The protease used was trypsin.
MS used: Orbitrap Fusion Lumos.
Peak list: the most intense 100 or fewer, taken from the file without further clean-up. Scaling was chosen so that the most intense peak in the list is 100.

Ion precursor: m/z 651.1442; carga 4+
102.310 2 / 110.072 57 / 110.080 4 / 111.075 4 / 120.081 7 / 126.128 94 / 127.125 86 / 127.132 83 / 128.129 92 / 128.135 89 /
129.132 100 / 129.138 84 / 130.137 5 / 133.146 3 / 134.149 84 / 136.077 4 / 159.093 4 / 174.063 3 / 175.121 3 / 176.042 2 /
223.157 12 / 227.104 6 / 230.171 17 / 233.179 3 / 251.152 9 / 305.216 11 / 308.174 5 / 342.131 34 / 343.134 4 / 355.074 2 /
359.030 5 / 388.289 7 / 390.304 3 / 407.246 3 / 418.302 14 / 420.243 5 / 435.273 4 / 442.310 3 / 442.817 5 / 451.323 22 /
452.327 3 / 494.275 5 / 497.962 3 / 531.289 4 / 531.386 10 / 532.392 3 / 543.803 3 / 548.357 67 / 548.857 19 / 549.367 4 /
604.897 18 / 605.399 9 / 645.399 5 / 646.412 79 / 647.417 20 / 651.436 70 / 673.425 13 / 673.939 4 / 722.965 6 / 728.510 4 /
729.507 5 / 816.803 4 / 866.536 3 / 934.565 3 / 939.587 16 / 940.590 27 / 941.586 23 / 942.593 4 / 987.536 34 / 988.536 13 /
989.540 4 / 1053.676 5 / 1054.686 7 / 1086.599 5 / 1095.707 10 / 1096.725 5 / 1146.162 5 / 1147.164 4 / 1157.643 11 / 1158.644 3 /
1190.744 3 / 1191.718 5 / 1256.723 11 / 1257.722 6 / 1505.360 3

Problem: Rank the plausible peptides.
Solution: (tmtpro)-LLDPEDVAVHLPDK(tmtpro)K(tmtpro)
Conf.: 0.99

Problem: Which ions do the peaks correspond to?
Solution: reporter at 129.132 | reporter at 126.128 | reporter at 128.129 | reporter at 128.135 | reporter at 127.125 | reporter at 134.149 | reporter at 129.138 | reporter at 127.132 | b3 at 646.412 | y4 2+ at 548.357 | imm. H at 110.072 | b6 at 987.536 | DPE internal at 342.131 | y1 at 451.323 | b3 isotope at 647.417 | y4 2+ isotope at 548.857 | y5 2+ at 604.897 | b1 at 418.302 | b6 isotope at 988.536 | y6 2+ at 673.425 | HL-CO internal at 223.157 | b9 at 1256.723 | b8 at 1157.643 | cleaved tag at 305.216 | b2 at 531.386 | y4 at 1095.707 | HL internal at 251.152 | y5 2+ isotope at 605.399 | PE internal at 227.104 | b9 isotope at 1257.722 | y7 2+ at 722.965 | b7 at 1086.599 | AVH internal at 308.174 | reporter at 130.137 | DPE internal isotope at 343.134 | b6 2nd isotope at 989.540 | imm. H isotope at 111.075 | b8 isotope at 1158.644 | y1 isotope at 452.327 | y2 2+ at 442.310 | b2 isotope at 532.392 | a1 at 390.304 | reporter at 133.146

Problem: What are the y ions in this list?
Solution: y1, y2, y4, y5, y6 and y7.

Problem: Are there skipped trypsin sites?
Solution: 1 in total, after K14.

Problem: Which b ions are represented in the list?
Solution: b1, b2, b3, b6, b7, b8 and b9.